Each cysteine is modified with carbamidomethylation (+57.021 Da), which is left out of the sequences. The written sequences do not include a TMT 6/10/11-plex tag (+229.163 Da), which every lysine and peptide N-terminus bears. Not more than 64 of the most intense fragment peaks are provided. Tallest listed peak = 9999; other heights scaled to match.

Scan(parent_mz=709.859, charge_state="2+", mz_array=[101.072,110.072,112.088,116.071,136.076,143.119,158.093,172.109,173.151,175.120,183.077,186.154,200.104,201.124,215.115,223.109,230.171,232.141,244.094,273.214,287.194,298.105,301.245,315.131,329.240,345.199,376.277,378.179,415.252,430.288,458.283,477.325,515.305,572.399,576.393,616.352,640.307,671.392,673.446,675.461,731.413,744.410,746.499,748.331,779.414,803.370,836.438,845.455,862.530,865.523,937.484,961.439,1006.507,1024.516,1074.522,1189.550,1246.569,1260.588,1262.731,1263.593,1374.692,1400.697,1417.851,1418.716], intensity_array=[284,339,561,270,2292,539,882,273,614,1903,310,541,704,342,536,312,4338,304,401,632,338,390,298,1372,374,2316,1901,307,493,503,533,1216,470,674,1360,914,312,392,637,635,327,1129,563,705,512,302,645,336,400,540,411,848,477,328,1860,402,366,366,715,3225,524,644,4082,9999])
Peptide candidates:
  DLGTYGTSYGR, 99%
Mods: only the fixed ones
Calculated monoisotopic mass: 1417.7040 Da
Matched intensity: 51%
Cleavages seen: 10 of 10
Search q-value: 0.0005
Precursor neutral mass: 1417.703 Da
Stretches of unproven order: none
What each peak is: 112.088 -> immonium R-NH3, 136.076 -> immonium Y, 158.093 -> y1-NH3, 175.120 -> y1, 215.115 -> y2-NH3, 230.171 -> whole tag, 232.141 -> y2, 345.199 -> b1, 378.179 -> y3-NH3, 430.288 -> a2, 458.283 -> b2, 515.305 -> b3, 616.352 -> b4, 640.307 -> y6, 779.414 -> b5, 803.370 -> y7, 836.438 -> b6, 937.484 -> b7, 961.439 -> y9, 1006.507 -> b8-H2O, 1024.516 -> b8, 1074.522 -> y10, 1418.716 -> prec

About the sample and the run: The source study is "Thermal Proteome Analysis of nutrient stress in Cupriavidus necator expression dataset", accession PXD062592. The analysed material came from Cupriavidus necator H16. Digestion: trypsin. Run on Q Exactive. Charge deconvolution was applied to those fragments whose charge was readable.